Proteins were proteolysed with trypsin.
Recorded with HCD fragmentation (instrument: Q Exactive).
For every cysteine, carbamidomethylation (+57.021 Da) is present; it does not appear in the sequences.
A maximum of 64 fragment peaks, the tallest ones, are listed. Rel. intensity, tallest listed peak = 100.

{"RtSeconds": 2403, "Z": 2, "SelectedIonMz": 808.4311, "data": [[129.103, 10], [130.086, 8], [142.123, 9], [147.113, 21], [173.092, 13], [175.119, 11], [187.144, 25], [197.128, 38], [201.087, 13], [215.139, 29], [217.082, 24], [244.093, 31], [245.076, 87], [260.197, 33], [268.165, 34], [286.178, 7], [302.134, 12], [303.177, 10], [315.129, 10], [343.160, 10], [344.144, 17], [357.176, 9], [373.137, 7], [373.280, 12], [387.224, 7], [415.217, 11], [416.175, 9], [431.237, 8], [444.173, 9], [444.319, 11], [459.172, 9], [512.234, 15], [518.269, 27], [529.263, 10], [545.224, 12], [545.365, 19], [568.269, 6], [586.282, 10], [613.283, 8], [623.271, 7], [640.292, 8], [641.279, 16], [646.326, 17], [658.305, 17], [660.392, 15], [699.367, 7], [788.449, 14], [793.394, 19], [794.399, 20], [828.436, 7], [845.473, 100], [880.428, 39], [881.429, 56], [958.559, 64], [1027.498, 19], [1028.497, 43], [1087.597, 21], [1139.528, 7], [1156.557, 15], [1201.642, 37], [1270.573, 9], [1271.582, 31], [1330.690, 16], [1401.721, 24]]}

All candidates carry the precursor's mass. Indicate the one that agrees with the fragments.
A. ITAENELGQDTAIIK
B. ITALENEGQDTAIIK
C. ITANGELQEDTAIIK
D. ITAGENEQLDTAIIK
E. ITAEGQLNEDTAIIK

Best fit: A

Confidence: 0.99
Ions assigned: 129.103 -> y1-H2O | 130.086 -> y1-NH3 | 147.113 -> y1 | 173.092 -> internal TA | 187.144 -> a2 | 197.128 -> b2-H2O | 201.087 -> internal AE | 215.139 -> b2 | 217.082 -> internal DT | 244.093 -> internal EN | 260.197 -> y2 | 268.165 -> b3-H2O | 286.178 -> b3 | 302.134 -> internal TAE | 315.129 -> internal AEN | 357.176 -> internal NEL | 373.137 -> internal ENE | 373.280 -> y3 | 387.224 -> a4 | 415.217 -> b4 | 416.175 -> internal TAEN | 444.173 -> internal AENE | 444.319 -> y4 | 512.234 -> b5-NH3 | 529.263 -> b5 | 545.365 -> y5 | 640.292 -> b6-H2O | 641.279 -> b6-NH3 | 658.305 -> b6 | 660.392 -> y6 | 788.449 -> y7 | 845.473 -> y8 | 958.559 -> y9 | 1087.597 -> y10 | 1201.642 -> y11 | 1330.690 -> y12 | 1401.721 -> y13
Probably co-isolated: DEVDQFSFQSQQR (2+, m/z 807.36): 175.119 -> y1 | 245.076 -> b2 | 303.177 -> y2 | 344.144 -> b3 | 431.237 -> y3 | 459.172 -> b4 | 518.269 -> y4 | 646.326 -> y5 | 793.394 -> y6 | 880.428 -> y7 | 1027.498 -> y8 | 1270.573 -> y10